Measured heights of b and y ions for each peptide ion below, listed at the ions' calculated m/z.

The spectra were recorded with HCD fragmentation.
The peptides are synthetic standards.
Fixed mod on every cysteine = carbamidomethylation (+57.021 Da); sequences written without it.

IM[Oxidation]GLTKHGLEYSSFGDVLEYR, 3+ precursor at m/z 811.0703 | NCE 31
175.119 50 y1
261.127 30 b2
318.148 30 b3
338.182 42 y2
427.731 8 b8^2+
431.232 8 b4
467.225 18 y3
484.273 8 b9^2+
548.795 17 b10^2+
580.309 27 y4
630.326 20 b11^2+
673.842 10 b12^2+
679.377 49 y5
717.358 18 b13^2+
851.426 100 y7
876.917 17 b16^2+
886.418 14 y15^2+
950.465 13 y16^2+
998.494 49 y8
1000.989 11 y17^2+
1085.526 61 y9
1086.042 38 y19^2+
1159.560 18 y20^2+
1172.558 57 y10
1335.622 27 y11
1464.664 12 y12
1634.770 17 y14

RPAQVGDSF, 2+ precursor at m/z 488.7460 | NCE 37
166.086 67 y1
227.132 4 b4^2+
253.118 28 y2
254.161 11 b2
276.666 1 b5^2+
305.177 2 b6^2+
325.198 9 b3
362.690 1 b7^2+
453.257 44 b4
552.325 18 b5
609.347 21 b6
724.374 100 b7
811.406 18 b8

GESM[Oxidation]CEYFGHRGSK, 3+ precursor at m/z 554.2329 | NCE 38
147.113 99 y1
187.071 81 b2
291.166 18 y3
321.178 19 y6^2+
394.712 22 y7^2+
447.267 21 y4
476.243 29 y8^2+
540.765 19 y9^2+
584.326 30 y5
620.780 97 y10^2+
641.348 100 y6
694.298 23 y11^2+
737.814 22 y12^2+
788.416 93 y7
951.480 74 y8
1080.522 32 y9
1240.553 28 y10

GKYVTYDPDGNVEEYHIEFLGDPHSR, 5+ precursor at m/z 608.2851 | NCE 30
175.119 4 y1
186.124 15 b2
200.109 9 y3^2+
248.635 100 y4^2+
262.151 11 y2
275.155 1 b5^2+
306.148 2 y5^2+
334.659 2 y6^2+
349.187 9 b3
391.201 3 y7^2+
399.210 18 y3
414.200 2 b7^2+
436.555 1 y11^3+
448.255 18 b4
464.735 2 y8^2+
490.909 2 y12^3+
496.263 70 y4
529.257 1 y9^2+
576.937 2 y14^3+
585.799 1 y10^2+
609.960 2 y15^3+
611.290 4 y5
654.328 6 y11^2+
668.311 24 y6
712.366 7 b6
735.860 4 y12^2+
737.675 11 y19^3+
781.395 8 y7
800.381 4 y13^2+
827.393 21 b7
864.902 10 y14^2+
914.437 4 y15^2+
928.464 8 y8
999.969 2 y17^2+
1039.473 2 b9
1057.506 13 y9
1170.590 4 y10
1210.537 1 b11
1307.649 1 y11

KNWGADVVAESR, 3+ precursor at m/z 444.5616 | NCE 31
175.119 8 y1
231.619 3 y4^2+
243.145 2 b2
262.151 35 y2
281.153 3 y5^2+
336.659 2 b6^2+
386.193 1 b7^2+
391.194 24 y3
429.224 2 b3
462.231 100 y4
486.246 4 b4
557.283 6 b5
561.299 43 y5
660.367 3 y6
672.310 49 b6
771.378 30 b7
775.394 1 y7
870.447 2 b8

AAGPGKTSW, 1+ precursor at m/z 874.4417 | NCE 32
354.177 30 b5
482.272 73 b6
521.272 50 y4
583.320 100 b7
670.352 31 b8
675.346 99 y6
732.367 97 y7
803.405 22 y8